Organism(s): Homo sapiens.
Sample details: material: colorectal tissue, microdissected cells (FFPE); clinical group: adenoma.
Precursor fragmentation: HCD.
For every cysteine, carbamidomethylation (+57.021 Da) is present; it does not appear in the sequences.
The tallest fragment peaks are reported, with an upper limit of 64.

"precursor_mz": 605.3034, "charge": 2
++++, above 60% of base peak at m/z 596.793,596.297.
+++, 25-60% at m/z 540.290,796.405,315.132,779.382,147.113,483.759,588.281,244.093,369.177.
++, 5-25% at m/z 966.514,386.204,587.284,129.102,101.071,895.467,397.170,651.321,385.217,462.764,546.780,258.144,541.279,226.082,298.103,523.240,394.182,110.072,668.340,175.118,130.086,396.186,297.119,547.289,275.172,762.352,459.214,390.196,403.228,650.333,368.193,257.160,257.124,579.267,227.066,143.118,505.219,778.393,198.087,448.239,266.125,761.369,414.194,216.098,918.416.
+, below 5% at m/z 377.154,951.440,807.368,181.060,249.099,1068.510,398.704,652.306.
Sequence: QDAVQQHQQK - very strong, 99%
Elemental formula: C49H80N18O18
Monoisotopic mass: 1208.5898 Da
Explained intensity: 79%
From protein: ATPase family AAA domain-containing protein 3A (ATAD3A, Q9NVI7)
Position in protein: 559-568
Observed mass: 1208.592 Da
Order taken from the database: none
Peak annotations:
101.071	a1+
110.072	imm H
129.102	y1-H2O+
130.086	y1-NH3+
147.113	y1+
216.098	a2+
226.082	b2-H2O+
227.066	b2-NH3+
244.093	b2+
257.124	internal QQ
257.160	y2-H2O+
258.144	y2-NH3+
266.125	internal QH
275.172	y2+
297.119	b3-H2O+
298.103	b3-NH3+
315.132	b3+
385.217	y3-H2O+
386.204	y3-NH3+
390.196	y6-NH3++
394.182	internal QQH
396.186	b4-H2O+
397.170	b4-NH3+
398.704	y6++
403.228	y3+
414.194	b4+
448.239	y7++
459.214	b8-H2O++
483.759	y8++
523.240	b9-H2O++
540.290	y4+
541.279	y9++
596.297	precursor-H2O++
596.793	precursor-NH3++
651.321	y5-NH3+
652.306	b6-H2O+
668.340	y5+
779.382	y6-NH3+
796.405	y6+
807.368	b7+
895.467	y7+
918.416	b8-NH3+
966.514	y8+